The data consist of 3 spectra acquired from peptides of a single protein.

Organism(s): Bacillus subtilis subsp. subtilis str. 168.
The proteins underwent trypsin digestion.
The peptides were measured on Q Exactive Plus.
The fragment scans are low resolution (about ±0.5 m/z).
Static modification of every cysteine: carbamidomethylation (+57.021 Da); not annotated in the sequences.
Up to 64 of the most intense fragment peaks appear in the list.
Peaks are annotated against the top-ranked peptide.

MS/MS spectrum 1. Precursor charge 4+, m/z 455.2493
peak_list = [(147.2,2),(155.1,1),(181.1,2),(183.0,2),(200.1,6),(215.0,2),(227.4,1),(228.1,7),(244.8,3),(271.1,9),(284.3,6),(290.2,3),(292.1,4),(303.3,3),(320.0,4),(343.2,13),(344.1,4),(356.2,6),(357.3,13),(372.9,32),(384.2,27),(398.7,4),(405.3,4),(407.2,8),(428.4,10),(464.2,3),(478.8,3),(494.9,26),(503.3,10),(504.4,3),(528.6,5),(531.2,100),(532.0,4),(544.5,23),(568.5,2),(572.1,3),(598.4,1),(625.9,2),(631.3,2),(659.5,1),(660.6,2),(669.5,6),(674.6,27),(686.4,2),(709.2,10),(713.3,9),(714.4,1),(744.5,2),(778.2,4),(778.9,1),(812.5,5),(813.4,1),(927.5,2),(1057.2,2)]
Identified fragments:
228.1: y2-H2O
271.1: b2
292.1: y8^3+
303.3: y3
356.2: a3
357.3: b6-H2O^2+ or y10-H2O^3+
372.9: y7^2+
384.2: b3
428.4: y8-H2O^2+
494.9: y9^2+
503.3: y5
504.4: y5 isotope
544.5: y10^2+
669.5: y12^2+
709.2: y13-H2O^2+ or y13-NH3^2+
713.3: b6-H2O
714.4: b6-H2O isotope
812.5: b7-H2O
813.4: b7-H2O isotope
927.5: b8-H2O
Interpretation: RNLPSYVDELKAEGVK - very strong

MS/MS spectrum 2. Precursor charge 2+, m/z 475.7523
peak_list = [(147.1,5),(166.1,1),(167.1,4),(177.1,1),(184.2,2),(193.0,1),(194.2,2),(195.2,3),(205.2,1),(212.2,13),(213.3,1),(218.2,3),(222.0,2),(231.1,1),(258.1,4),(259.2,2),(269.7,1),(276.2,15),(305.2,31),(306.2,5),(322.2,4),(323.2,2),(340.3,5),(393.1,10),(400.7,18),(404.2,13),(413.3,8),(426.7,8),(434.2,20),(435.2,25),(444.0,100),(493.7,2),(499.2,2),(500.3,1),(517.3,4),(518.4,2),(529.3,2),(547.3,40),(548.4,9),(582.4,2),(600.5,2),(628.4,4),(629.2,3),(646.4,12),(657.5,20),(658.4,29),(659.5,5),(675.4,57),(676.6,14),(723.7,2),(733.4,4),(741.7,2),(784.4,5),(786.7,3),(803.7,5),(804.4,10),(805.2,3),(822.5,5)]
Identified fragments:
147.1: y1
218.2: y2
258.1: b2-H2O
276.2: b2
305.2: y3
404.2: b3
434.2: y4
517.3: b4
547.3: y5
548.4: y5 isotope
628.4: b5-H2O
646.4: b5
657.5: y6-H2O
658.4: y6-NH3
659.5: y6-NH3 isotope
675.4: y6
676.6: y6 isotope
733.4: b6
804.4: b7
805.2: b7 isotope
Interpretation: M(ox)KQIESAK - very strong

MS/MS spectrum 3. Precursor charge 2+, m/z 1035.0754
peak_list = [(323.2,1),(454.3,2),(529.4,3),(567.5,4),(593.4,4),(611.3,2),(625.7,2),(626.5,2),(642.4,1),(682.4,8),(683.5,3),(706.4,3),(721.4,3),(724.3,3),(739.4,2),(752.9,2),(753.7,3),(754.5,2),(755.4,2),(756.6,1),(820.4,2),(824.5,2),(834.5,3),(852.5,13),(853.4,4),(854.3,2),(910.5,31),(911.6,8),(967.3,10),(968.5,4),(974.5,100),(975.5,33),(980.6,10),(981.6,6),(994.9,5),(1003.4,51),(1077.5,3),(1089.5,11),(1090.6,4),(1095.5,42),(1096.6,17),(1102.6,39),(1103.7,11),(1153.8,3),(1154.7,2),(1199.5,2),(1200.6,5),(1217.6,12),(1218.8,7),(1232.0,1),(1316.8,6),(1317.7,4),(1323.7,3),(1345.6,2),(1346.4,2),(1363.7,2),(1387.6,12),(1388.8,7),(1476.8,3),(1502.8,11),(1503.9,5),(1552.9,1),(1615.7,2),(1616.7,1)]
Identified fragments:
323.2: b3-H2O
454.3: b4
567.5: b5
593.4: y5
682.4: b6
683.5: b6 isotope
706.4: y6
753.7: b7
820.4: y7
834.5: b8-H2O
852.5: b8
853.4: b8 isotope
974.5: y9
975.5: y9 isotope
980.6: b9
981.6: b9 isotope
1077.5: b10-H2O
1089.5: y10
1090.6: y10 isotope
1095.5: b10
1096.6: b10 isotope
1200.6: y11-NH3
1217.6: y11
1316.8: y12
1317.7: y12 isotope
1363.7: b13
1387.6: y13
1388.8: y13 isotope
1476.8: b14
1502.8: y14
1503.9: y14 isotope
1615.7: y15
1616.7: y15 isotope
Interpretation: KVLLIDAVQDPGNLGTM(ox)IR - very strong

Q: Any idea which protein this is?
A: 23S rRNA (guanosine(2553)-2'-O)-methyltransferase RlmP (rlmP, P94538).

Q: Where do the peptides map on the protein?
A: MKQIESAK (1-8), KVLLIDAVQDPGNLGTMIR (105-123), RNLPSYVDELKAEGVK (163-178).

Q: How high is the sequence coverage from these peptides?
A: 17% of the sequence (43 out of 248 residues).